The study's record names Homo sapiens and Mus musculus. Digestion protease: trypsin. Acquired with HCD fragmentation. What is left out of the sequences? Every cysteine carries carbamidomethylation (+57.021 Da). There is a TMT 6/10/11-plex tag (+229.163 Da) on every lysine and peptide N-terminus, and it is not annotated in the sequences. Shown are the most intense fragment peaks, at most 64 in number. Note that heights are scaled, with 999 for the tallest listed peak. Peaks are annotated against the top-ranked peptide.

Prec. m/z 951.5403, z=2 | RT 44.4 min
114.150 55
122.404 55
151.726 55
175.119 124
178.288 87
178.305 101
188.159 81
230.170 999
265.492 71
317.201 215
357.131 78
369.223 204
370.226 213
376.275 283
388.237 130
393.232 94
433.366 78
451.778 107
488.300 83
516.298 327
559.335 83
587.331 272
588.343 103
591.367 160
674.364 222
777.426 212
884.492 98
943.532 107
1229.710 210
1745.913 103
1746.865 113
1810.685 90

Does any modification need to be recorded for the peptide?
Nope.

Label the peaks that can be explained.
whole tag 230.170
b_1 317.201
b_2-H2O 370.226
y_1 376.275
b_2 388.237
a_3 488.300
b_3 516.298
a_4 559.335
b_4 587.331
y_3 591.367
b_5 674.364
y_5 777.426
b_7 884.492

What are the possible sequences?
SAQASPLLQGESQK
Est. probability: 99%
Runners-up: none in contention

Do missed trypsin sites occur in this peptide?
It has none.

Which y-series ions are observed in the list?
y1, y3 and y5.

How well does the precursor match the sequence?
Since the calculated m/z is 951.5385, the error works out to +1.9 ppm.